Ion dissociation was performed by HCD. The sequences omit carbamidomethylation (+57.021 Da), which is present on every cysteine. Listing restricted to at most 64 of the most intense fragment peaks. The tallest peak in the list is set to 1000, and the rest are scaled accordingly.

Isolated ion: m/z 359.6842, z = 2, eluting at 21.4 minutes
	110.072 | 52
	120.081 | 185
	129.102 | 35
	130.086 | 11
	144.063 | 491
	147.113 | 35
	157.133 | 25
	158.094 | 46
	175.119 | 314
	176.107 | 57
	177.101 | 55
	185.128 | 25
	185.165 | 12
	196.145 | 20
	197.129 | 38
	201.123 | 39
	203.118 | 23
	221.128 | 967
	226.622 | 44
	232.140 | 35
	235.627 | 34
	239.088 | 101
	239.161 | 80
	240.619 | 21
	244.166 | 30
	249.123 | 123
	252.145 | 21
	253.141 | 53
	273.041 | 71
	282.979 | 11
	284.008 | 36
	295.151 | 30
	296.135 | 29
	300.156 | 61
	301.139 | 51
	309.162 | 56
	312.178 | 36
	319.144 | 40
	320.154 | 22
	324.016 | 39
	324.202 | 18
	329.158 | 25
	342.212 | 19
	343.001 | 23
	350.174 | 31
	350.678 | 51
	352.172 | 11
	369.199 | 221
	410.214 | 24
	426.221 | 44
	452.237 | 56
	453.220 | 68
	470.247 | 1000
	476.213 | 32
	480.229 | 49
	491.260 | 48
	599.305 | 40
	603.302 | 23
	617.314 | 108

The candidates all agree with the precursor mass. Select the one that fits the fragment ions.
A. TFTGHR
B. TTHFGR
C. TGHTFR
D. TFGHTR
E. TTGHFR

A
Number of matched b and y ions: 9 for A, 4 for B, 4 for C, 6 for D and 3 for E.

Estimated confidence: very high, 98%
Marked peaks:
| m/z | ion |
|---|---|
| 110.072 | imm. H |
| 120.081 | imm. F |
| 158.094 | y1-NH3 |
| 175.119 | y1 |
| 221.128 | a2 |
| 226.622 | y4-H2O++ |
| 235.627 | y4++ |
| 249.123 | b2 |
| 295.151 | y2-NH3 |
| 296.135 | int(TGH) |
| 300.156 | y5-H2O++ |
| 309.162 | y5++ |
| 312.178 | y2 |
| 350.174 | b3 |
| 350.678 | prec-H2O++ |
| 352.172 | y3-NH3 |
| 369.199 | y3 |
| 452.237 | y4-H2O |
| 453.220 | y4-NH3 |
| 470.247 | y4 |
| 599.305 | y5-H2O |
| 617.314 | y5 |